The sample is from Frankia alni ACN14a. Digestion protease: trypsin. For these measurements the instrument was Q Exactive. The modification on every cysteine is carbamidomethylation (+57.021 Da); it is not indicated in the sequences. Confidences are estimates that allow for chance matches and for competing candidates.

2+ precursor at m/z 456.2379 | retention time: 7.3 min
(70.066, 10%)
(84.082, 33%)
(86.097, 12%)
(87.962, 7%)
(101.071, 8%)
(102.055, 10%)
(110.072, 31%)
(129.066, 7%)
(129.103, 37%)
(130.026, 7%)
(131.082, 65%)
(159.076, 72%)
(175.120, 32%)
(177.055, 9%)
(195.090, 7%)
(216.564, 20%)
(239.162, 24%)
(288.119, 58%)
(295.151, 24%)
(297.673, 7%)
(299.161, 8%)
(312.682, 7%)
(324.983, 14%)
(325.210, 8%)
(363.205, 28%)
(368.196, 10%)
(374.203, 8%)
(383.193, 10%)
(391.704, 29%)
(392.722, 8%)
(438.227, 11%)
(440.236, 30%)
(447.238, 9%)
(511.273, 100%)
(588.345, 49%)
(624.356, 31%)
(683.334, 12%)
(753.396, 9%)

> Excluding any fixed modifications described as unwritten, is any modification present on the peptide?
No modifications to list.

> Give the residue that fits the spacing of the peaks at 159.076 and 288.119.
Observed difference: 129.043. Matching residue: glutamate (E). Residue mass: 129.043.

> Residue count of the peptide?
A total of 9 residues.

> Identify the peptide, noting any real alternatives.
{"SAEIAAHGR": "99%"}

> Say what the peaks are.
86.097 immonium L/I; 102.055 immonium E; 110.072 immonium H; 131.082 a2; 159.076 b2; 175.120 y1; 288.119 b3; 312.682 y6²⁺; 368.196 y7-H2O²⁺; 383.193 b4-H2O; 440.236 y4; 511.273 y5; 624.356 y6; 753.396 y7